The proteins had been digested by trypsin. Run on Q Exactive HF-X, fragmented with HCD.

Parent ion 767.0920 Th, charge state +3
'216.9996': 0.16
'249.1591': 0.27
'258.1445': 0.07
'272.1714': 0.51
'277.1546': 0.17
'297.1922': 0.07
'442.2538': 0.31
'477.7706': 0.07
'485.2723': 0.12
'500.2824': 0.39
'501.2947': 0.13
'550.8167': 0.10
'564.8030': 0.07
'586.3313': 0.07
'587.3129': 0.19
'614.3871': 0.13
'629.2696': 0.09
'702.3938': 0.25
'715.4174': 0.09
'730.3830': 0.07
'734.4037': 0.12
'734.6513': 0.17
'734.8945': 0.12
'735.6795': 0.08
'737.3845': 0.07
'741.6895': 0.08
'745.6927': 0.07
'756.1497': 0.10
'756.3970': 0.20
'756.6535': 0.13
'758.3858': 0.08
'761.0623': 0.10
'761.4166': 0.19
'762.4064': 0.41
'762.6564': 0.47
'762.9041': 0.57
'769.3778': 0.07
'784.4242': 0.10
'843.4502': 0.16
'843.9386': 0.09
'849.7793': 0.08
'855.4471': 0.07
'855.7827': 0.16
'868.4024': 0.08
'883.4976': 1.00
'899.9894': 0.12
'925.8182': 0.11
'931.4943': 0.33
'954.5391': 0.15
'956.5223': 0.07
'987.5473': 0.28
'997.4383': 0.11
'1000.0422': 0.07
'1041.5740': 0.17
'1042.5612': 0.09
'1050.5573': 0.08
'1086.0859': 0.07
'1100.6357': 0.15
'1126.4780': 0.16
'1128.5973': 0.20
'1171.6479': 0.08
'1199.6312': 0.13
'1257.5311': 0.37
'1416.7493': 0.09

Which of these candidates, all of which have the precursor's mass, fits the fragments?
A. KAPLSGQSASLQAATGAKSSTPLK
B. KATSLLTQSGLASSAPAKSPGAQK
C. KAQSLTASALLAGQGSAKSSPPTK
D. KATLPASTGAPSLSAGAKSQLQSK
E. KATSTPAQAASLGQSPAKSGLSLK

KATSLLTQSGLASSAPAKSPGAQK (B).

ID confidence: 99%
Assignments:
- y2-NH3, 258.1445
- int. PAK, 297.1922
- y9++, 442.2538
- y10++, 477.7706
- b10-H2O++, 485.2723
- y5, 500.2824
- b5, 501.2947
- b11++, 550.8167
- y12++, 564.8030
- b12++, 586.3313
- y6, 587.3129
- b6, 614.3871
- y7, 715.4174
- p-NH3+++, 761.4166
- b17-NH3++, 784.4242
- y18++, 843.4502
- y9, 883.4976
- y19++, 899.9894
- y10, 954.5391
- y20++, 956.5223
- b10, 987.5473
- y21++, 1000.0422
- y11, 1041.5740
- y22++, 1050.5573
- y23++, 1086.0859
- b11, 1100.6357
- y12, 1128.5973
- b12, 1171.6479
- y13, 1199.6312
- b15, 1416.7493